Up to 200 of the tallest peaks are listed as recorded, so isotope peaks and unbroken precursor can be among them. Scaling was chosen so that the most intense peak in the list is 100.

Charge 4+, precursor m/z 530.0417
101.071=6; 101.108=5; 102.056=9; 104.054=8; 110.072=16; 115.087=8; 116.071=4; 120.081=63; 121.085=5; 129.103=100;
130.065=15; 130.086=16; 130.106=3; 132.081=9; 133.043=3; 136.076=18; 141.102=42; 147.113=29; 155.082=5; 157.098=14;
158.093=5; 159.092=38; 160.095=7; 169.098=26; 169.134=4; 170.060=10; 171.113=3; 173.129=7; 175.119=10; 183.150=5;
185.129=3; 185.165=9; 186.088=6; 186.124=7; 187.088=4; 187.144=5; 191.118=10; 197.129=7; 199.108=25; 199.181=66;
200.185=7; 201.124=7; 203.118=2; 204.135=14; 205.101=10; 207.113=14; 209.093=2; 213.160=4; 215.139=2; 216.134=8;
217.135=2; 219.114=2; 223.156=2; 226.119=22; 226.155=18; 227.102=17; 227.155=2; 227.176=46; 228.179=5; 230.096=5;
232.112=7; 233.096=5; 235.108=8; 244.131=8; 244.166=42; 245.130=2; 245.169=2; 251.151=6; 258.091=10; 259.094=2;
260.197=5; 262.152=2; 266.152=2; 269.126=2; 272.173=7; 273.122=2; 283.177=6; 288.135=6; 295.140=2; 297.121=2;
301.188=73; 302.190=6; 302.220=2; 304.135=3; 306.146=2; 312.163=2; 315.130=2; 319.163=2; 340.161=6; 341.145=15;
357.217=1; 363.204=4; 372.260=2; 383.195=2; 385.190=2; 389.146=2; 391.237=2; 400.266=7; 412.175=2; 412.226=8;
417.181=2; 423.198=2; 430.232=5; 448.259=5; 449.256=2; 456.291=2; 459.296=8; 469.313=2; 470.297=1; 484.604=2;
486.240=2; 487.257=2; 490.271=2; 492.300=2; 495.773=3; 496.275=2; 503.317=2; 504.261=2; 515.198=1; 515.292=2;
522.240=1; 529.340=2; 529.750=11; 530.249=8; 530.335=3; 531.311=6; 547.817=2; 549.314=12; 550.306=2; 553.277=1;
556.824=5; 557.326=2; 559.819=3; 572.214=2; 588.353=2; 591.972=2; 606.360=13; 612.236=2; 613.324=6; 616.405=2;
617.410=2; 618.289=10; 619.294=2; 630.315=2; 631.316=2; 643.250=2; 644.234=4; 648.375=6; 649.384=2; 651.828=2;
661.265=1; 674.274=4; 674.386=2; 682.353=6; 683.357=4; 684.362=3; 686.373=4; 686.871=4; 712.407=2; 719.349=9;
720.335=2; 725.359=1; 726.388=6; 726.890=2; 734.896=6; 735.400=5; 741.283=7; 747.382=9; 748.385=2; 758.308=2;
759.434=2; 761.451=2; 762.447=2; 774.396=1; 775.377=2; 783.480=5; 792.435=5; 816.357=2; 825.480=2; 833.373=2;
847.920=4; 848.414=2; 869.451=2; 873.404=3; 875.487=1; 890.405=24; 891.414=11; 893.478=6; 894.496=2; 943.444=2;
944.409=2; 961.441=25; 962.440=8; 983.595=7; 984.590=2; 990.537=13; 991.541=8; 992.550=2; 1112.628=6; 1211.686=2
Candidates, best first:
* LLVPENAFDKPTWFSKPK | 0.99
PTMs: none
Theoretical neutral mass: 2116.1357 Da
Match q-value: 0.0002
Protein: Carboxypeptidase Y homolog A (cpyA, Q7RXW8)
Location: 75-92
Species: Neurospora crassa
Residues the ladder does not order: V3-P4, E5-N6, A7-D9
Peaks accounted for: y1 147.113, y2 244.166, y3 372.260, y4 459.296, y5 606.360, y6 792.435, y7 893.478, y8 990.537, y8^2 495.773, y9^2 559.819, y12^2 726.388, y14^2 847.920, b2 227.176, y1-18 129.103, y1-17 130.086, y2-18 226.155, y5-18 588.353, y7-18 875.487, y8-17^2 487.257, y11-17^2 682.353, y13-18^2 774.396, b6-18 648.375, b13-18^2 747.382, a2 199.181, int ENA-18 297.121, int ENA 315.130, int PEN 341.145, int FSK 363.204, int PENAFD 674.274, Imm-K 101.108, Imm-E 102.056, Imm-F 120.081, Imm-W 159.092, Imm-F iso1 121.085, y1-18 iso1 130.106, Imm-W iso1 160.095, a2 iso1 200.185, b2 iso1 228.179, y2 iso1 245.169, y8^2 iso1 496.275, b6-18 iso1 649.384, y12^2 iso1 726.890, y14^2 iso1 848.414, y8 iso1 991.541, y8 iso2 992.550

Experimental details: The origin of the sample is Neurospora crassa. Proteins were digested with trypsin. Instrument | Q Exactive.